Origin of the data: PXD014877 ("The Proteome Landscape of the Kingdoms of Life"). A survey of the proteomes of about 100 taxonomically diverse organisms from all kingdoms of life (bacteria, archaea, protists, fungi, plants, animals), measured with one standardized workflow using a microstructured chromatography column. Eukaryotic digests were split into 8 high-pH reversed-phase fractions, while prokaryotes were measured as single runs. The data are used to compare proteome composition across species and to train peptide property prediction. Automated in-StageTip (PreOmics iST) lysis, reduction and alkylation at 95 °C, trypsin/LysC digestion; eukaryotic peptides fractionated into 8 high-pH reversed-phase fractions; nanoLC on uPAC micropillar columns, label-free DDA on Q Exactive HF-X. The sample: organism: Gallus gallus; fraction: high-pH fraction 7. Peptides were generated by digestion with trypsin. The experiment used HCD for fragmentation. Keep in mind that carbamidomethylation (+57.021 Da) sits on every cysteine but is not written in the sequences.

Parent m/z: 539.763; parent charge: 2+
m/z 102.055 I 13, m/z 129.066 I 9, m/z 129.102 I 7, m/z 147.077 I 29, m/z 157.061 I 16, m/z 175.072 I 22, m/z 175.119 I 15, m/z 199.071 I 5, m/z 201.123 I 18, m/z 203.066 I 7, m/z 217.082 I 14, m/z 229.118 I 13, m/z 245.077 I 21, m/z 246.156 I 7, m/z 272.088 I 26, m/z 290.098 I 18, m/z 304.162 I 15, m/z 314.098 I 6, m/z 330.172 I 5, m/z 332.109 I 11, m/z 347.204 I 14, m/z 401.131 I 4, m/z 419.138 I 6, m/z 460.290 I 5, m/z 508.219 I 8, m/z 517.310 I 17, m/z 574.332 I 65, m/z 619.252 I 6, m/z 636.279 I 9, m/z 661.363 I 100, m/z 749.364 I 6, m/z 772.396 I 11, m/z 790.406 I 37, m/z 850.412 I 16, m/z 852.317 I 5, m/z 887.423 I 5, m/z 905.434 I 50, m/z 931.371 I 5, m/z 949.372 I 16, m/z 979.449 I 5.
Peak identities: y4 508.219, y5 636.279, y6 749.364, y7 850.412, y8 979.449, b2 229.118, y1-H2O 129.102, y5-NH3 619.252, a2 201.123, immonium E 102.055
Candidate: VETLQCNSK
Probability correct: 0.90
Not ruled out: none close
Modified residues: only the fixed ones
Calculated mass: 1077.5125 Da
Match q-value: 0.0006
Organism: Gallus gallus
Precursor neutral mass: 1077.511 Da